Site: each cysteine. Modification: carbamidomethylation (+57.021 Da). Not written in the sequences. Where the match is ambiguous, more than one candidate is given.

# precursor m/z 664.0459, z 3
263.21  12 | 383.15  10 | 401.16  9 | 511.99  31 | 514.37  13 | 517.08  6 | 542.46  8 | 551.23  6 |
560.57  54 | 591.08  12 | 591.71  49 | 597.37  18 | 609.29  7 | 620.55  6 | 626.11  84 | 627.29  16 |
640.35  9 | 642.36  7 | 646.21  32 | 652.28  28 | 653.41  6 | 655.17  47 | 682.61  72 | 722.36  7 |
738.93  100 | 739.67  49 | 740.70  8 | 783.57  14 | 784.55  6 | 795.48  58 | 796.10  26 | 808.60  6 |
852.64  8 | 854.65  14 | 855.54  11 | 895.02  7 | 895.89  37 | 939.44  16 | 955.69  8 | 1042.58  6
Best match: LSSLIILMPHHVEPLER[Label:13C(6)]
Match probability: 0.99
Mods: a heavy SILAC label on R17
Chemical formula: C84[13C]6H150N24O24S
Monoisotopic mass: 1989.1177 Da
Error: -0.9 ppm
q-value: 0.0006
Source protein: Serpin H1 (Serpinh1, P19324)
Position in protein: 263-279
Organism: Mus musculus
Assigned peaks:
ion	m/z
b4-H2O	383.15
b4	401.16
y8^2+	511.99
b5	514.37
y9-H2O^2+	551.23
y9^2+	560.57
y15^3+	597.37
b6-H2O	609.29
y10^2+	626.11
y11^2+	682.61
b7-H2O	722.36
y12^2+	738.93
y13^2+	795.48
y15^2+	895.89
y16^2+	939.44

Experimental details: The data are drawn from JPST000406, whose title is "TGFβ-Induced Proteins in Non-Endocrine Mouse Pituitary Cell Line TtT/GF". Sample species: Mus musculus. The sample: strain: TtT/GF; material: cultured cells; silac mix: vehicle (light) and SB431542 TGFβ receptor I inhibitor (heavy); fraction: fraction 24. Proteins were subjected to digestion with trypsin. Acquisition instrument: LTQ Orbitrap. The fragment scans are low resolution (about ±0.5 m/z).